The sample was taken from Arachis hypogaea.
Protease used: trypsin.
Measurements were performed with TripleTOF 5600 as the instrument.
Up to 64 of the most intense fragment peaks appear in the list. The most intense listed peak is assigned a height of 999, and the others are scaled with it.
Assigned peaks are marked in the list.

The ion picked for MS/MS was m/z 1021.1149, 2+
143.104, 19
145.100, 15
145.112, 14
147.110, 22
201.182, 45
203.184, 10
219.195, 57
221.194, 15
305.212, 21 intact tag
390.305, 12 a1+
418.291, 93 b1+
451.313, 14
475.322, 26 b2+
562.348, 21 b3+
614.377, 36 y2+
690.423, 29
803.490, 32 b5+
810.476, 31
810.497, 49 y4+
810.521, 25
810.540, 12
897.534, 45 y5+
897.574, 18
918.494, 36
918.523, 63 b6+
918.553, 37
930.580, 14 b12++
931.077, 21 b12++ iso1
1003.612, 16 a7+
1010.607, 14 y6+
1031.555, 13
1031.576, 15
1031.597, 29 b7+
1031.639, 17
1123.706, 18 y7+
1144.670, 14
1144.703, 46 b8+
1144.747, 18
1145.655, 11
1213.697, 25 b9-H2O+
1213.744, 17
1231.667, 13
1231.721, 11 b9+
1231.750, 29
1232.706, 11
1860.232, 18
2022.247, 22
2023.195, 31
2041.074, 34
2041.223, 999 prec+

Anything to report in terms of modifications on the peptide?
Yes. What should be reported: an iTRAQ 8-plex tag on the N-terminus and an iTRAQ 8-plex tag on K12.

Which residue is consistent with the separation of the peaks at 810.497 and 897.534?
The gap amounts to 87.037; the matching residue is serine (S) at residue mass 87.032.

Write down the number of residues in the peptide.
Residues: 13.

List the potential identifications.
(itraq8)-LGSQLDILSPVK(itraq8)Y
Confidence: 99%

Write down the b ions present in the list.
b1, b2, b3, b5, b6, b7, b8, b9 and b12.

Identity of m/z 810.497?
You are looking at y4+ at m/z 810.497, which corresponds to the last 4 residues (PVKY), charge 1+.

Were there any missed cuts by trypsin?
1; cleavage was missed after K12.

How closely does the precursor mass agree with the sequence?
A theoretical m/z of 1021.1113 puts the error at +3.5 ppm.